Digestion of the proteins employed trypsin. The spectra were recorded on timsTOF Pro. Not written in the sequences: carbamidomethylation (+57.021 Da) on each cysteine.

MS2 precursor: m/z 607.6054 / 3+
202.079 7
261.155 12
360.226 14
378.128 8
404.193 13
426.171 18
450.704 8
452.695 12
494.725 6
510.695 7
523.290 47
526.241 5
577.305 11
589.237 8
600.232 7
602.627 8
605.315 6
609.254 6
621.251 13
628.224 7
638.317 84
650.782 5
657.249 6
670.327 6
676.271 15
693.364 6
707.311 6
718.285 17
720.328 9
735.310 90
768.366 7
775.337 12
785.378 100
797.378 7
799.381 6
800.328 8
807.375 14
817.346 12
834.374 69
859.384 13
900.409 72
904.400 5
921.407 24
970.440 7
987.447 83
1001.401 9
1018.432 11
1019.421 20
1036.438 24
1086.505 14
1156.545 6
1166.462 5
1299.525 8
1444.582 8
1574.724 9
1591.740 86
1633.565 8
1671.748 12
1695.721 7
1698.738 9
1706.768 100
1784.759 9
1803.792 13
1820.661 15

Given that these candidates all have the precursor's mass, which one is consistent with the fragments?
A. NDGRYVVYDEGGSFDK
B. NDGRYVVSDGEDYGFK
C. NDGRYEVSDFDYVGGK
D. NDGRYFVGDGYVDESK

C, sequence NDGRYEVSDFDYVGGK. Counting the matched b and y ions gives 2 for A, 2 for B, 15 for C and 3 for D.

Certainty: almost certain, 99%
Fragment assignments: y7 = 785.378; y15 = 1706.768; b6 = 735.310; y14 = 1591.740; y6 = 638.317; y9 = 987.447; y8 = 900.409; b7 = 834.374; y5 = 523.290; b8 = 921.407; b9 = 1036.438; b9-17 = 1019.421; b4-17 = 426.171; b6-17 = 718.285; y4 = 360.226; y10 = 1086.505; b8-17^2 = 452.695; y3 = 261.155; b7-17 = 817.346; b9-18 = 1018.432; y14-17 = 1574.724; b12-17 = 1444.582; b5-17 = 589.237; int. DFD = 378.128; b14-18^2 = 800.328; y8^2 = 450.704; y7-17 = 768.366; a2 = 202.079; a6 = 707.311; b10-17 = 1166.462